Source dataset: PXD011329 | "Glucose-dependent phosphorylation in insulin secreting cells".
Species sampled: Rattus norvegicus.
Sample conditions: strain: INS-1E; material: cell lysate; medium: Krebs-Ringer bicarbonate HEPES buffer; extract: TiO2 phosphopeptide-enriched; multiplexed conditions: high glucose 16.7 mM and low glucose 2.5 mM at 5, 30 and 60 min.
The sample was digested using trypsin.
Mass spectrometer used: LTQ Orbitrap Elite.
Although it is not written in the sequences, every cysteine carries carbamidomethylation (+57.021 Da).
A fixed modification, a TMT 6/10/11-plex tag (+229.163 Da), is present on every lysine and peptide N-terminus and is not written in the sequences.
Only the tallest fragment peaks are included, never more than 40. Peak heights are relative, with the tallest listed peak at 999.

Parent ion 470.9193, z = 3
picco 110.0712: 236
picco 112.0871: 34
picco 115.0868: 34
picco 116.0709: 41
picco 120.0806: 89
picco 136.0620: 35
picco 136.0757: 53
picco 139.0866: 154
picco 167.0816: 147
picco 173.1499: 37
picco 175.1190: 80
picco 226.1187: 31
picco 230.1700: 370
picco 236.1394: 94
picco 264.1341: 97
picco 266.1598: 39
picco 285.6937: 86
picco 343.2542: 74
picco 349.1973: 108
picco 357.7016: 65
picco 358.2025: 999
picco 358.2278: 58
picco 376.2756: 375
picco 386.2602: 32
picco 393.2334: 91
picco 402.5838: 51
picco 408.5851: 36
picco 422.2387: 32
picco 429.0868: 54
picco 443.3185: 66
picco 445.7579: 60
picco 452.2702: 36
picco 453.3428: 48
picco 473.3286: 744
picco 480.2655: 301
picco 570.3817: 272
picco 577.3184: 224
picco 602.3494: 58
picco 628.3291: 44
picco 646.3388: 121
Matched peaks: 376.2756 (y1 +K) | 473.3286 (y2 +P) | 570.3817 (y3 +P) | 285.6937 (y3 2+) | 393.2334 (b1 +Y) | 480.2655 (b2 +S) | 577.3184 (b3 +P) | 646.3388 (b4-H3PO4) | 452.2702 (a2) | 136.0757 (immonium Y) | 230.1700 (tag ion)
Leading candidate: YSPS[Phospho]PPPK (confident, 99%)
Molecular formula: C57[13C]8H102N11[15N]2O19P | Theoretical neutral mass: 1409.7362 Da | Precursor error: -0.1 ppm | Share of listed intensity explained: 48% | Bonds covered: 6 of 7 | Source protein: Serine and arginine repetitive matrix 1 (Srrm1, F7FND9) | Position in protein: 622-629 | Protein's organism: Rattus norvegicus | Observed mass: 1409.736 Da | Order not fixed by the main ion series: S4-P5